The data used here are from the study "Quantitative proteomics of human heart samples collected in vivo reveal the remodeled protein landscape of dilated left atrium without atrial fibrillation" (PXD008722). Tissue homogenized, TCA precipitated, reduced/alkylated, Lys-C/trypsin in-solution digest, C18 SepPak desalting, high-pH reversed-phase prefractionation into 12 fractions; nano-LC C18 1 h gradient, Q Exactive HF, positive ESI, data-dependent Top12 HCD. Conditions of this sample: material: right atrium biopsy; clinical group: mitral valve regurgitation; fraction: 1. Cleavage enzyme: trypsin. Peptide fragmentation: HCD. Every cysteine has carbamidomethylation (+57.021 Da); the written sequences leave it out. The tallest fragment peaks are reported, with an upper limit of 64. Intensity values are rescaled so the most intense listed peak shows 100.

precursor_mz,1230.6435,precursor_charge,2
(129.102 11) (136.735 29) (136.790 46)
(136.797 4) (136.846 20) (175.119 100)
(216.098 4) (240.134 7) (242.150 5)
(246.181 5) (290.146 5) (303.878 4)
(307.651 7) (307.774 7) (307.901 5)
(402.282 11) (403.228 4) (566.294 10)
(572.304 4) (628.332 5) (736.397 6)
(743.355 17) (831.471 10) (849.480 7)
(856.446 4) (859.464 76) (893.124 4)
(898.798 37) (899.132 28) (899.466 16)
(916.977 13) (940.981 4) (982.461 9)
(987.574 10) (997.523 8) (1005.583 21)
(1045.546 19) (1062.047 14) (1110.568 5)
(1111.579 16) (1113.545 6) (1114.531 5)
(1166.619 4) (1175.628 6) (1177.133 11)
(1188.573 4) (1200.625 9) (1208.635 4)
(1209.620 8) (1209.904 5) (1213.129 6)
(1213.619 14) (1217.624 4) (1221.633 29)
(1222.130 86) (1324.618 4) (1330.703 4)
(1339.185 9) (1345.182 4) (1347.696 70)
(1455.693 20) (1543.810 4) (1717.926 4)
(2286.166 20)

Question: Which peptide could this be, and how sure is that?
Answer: LQEKEDLQELNDRLAVYIDR (confidence 99%)

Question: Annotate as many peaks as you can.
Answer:
y1: 175.119
b2: 242.150
y2: 290.146
y3: 403.228
y4: 566.294
b5: 628.332
y6: 736.397
b6: 743.355
y7-H2O: 831.471
y7: 849.480
b7: 856.446
y14²⁺: 859.464
y15²⁺: 916.977
y8-H2O: 987.574
y8: 1005.583
y17²⁺: 1045.546
b9: 1113.545
y10-NH3: 1217.624
precursor-H2O²⁺: 1221.633
precursor-NH3²⁺: 1222.130
y11-NH3: 1330.703
b12: 1455.693
y14: 1717.926
b19: 2286.166

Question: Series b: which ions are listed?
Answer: b2, b5, b6, b7, b9, b12 and b19.

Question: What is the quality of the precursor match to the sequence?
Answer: Calculated m/z 1230.6401 implies an error of +2.8 ppm.

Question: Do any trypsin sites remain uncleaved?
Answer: Total missed: 2 (after K4 and R13).

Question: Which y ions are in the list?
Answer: y1, y2, y3, y4, y6, y7, y8, y14, y15 and y17.